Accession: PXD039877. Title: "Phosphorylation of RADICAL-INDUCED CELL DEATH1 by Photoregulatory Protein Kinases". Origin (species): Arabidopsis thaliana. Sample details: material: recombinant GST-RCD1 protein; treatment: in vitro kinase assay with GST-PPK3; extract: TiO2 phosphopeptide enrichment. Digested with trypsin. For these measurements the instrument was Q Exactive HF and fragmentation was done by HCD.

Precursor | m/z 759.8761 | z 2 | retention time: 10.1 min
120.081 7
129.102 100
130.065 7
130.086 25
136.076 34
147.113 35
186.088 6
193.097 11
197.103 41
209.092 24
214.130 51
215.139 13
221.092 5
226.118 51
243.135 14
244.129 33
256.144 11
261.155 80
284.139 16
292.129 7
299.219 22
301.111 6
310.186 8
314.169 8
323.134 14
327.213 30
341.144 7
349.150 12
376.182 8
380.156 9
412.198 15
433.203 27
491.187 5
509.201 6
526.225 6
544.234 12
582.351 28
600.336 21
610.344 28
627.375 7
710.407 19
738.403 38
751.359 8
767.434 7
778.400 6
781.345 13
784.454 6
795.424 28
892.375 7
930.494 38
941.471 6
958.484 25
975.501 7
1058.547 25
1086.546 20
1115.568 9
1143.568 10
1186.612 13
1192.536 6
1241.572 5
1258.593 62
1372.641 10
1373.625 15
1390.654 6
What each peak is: 147.113 (y1) | 261.155 (y2) | 376.182 (y3) | 433.203 (y4) | 781.345 (y7) | 1192.536 (y10) | 214.130 (b2) | 327.213 (b3) | 610.344 (b5) | 738.403 (b6) | 795.424 (b7) | 958.484 (b8) | 1086.546 (b9) | 1143.568 (b10) | 1258.593 (b11) | 1372.641 (b12) | 129.102 (y1-18) | 130.086 (y1-17) | 244.129 (y2-17) | 544.234 (y5-17) | 892.375 (y8-17) | 197.103 (b2-17) | 310.186 (b3-17) | 778.400 (b7-17) | 1241.572 (b11-17) | 299.219 (a3) | 582.351 (a5) | 710.407 (a6) | 767.434 (a7) | 930.494 (a8) | 1058.547 (a9) | 1115.568 (a10) | 751.359 (precursor-17^2) | 186.088 (QG internal) | 193.097 (GY-28 internal) | 221.092 (GY internal) | 256.144 (PW-28 internal) | 284.139 (PW internal) | 292.129 (YQ internal) | 301.111 (QGD internal) | 349.150 (QGY internal) | 412.198 (PWQ internal) | 136.076 (immonium Y)
Sequence: GRLPWQGYQGDNK
Confidence: secure
PTMs: none | Theoretical neutral mass: 1517.7375 Da | Mass error: +0.1 ppm | Explained intensity: 80% | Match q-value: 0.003 | Neutral mass: 1517.738 Da | Order taken from the database: G1-R2, P4-W5